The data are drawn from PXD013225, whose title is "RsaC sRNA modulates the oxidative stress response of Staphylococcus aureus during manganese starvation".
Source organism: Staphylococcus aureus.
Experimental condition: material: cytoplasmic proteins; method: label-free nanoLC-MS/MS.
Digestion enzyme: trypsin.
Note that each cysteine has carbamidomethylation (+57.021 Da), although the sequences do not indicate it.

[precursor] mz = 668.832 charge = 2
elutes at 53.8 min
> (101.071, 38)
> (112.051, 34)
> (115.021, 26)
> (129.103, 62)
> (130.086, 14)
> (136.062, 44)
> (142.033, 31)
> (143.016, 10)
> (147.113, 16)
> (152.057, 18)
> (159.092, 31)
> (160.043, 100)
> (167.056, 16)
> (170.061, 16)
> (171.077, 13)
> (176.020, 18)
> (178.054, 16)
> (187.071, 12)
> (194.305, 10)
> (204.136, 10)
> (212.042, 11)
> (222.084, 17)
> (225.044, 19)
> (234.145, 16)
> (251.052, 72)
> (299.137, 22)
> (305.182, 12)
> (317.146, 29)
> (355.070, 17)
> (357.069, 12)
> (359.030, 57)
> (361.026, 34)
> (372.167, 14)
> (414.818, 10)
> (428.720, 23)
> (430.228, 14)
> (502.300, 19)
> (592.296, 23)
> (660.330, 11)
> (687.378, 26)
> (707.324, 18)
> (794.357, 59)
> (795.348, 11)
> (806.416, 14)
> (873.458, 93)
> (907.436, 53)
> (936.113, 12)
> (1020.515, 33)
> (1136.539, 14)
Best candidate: STQLLSDTQESK
Chance of being right: 99%
PTMs: none
Explained intensity: 32%
Bond coverage: 7 of 11
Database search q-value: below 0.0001
Protein's organism: Staphylococcus aureus
Peak identities:
147.11,y1
234.15,y2
592.30,y5
707.32,y6
794.36,y7
907.44,y8
1020.52,y9
317.15,b3
430.23,b4
129.10,y1-H2O
130.09,y1-NH3
171.08,b2-H2O
299.14,b3-H2O
660.33,precursor-NH3^2
101.07,immonium Q